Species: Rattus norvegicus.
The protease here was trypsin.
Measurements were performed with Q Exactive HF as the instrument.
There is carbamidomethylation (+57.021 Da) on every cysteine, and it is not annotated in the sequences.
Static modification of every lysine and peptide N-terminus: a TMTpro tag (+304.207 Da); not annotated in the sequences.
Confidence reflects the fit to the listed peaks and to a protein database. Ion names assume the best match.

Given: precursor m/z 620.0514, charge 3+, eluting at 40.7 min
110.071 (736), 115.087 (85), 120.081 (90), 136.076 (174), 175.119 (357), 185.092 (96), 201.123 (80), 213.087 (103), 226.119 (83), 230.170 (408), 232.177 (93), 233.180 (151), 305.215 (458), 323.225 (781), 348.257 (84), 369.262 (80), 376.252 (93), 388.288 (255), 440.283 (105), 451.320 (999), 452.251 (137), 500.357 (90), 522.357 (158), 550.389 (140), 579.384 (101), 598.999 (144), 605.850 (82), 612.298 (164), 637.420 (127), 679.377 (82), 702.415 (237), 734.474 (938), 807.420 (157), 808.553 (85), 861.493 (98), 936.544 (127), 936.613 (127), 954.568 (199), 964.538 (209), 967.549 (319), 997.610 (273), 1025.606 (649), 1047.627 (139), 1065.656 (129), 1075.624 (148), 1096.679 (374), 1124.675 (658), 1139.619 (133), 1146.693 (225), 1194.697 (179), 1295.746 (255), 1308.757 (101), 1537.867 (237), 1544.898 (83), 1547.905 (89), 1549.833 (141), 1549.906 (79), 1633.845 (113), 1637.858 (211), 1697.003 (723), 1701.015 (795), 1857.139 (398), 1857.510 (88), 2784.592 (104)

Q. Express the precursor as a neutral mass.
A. With 1.00728 as the proton mass, (m/z − 1.00728) × 3 = 1857.132 Da.

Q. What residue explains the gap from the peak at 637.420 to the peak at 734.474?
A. Gap: 97.054 | Match: proline (P) | Residue mass: 97.053

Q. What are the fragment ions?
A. 451.320 = y1; 734.474 = y4; 1124.675 = b5; 1025.606 = b4; 305.215 = tag ion; 1096.679 = a5; 997.610 = a4; 954.568 = b3; 550.389 = y2; 637.420 = y3; 1308.757 = b7; 369.262 = b1(2+)

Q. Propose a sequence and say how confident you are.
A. KGCAVPSVK
Confidence: 99%

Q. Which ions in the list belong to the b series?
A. b1, b3, b4, b5 and b7.

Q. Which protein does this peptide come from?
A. Ubiquitin carboxyl-terminal hydrolase (Usp45, A0A0G2K4S7), residues 182 to 190; number of other genes with the same peptide: 1.

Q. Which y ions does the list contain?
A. y1, y2, y3 and y4.